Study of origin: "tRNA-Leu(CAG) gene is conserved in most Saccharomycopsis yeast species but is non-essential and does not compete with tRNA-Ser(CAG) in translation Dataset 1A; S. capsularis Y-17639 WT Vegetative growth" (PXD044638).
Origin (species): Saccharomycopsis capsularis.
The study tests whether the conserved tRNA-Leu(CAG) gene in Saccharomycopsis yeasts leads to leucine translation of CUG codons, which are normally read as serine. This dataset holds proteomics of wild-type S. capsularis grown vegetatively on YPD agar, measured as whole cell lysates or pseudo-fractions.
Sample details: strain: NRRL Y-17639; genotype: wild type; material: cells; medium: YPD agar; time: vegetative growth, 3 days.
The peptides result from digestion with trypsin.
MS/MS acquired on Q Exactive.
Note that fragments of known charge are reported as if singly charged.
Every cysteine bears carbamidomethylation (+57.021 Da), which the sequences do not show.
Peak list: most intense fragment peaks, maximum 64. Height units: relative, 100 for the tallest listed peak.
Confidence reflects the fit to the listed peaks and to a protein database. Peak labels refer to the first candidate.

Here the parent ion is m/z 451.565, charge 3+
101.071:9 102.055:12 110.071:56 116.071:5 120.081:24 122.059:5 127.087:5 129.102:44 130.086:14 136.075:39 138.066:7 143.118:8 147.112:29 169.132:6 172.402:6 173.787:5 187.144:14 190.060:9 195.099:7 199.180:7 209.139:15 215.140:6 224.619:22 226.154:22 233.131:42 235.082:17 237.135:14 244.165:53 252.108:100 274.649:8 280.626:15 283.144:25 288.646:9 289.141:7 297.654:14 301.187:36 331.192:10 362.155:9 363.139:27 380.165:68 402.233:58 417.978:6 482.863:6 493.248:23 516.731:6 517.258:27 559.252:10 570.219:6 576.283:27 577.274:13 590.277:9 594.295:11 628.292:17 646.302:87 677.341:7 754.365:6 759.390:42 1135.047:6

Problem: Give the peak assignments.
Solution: y(1) +K = 147.112; y(2) +P = 244.165; y(3) +G = 301.187; y(4) +T = 402.233; y(5) +D = 517.258; y(6) +E = 646.302; y(7) +I = 759.390; b(2) +NH = 252.108; b(3) +Q = 380.165; b(4) +I = 493.248; b(5) +T = 594.295; b(5)++ = 297.654; y(1)-H2O = 129.102; y(1)-NH3 = 130.086; y(2)-H2O = 226.154; y(6)-H2O = 628.292; b(2)-NH3 = 235.082; b(3)-H2O = 362.155; b(3)-NH3 = 363.139; b(5)-H2O = 576.283; b(5)-NH3 = 577.274; b(5)-H2O++ = 288.646; b(5)-NH3++ = 289.141; IT-CO internal = 187.144; IT internal = 215.140; Q immonium = 101.071; E immonium = 102.055; H immonium = 110.071

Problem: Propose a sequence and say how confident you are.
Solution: NHQITIEDTGPK
Chance of being right: 99%

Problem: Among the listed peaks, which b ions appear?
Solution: b2, b3, b4 and b5.

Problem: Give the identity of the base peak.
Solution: The m/z 252.108 peak is b(2), meaning the first 2 residues (NH), charge 1+.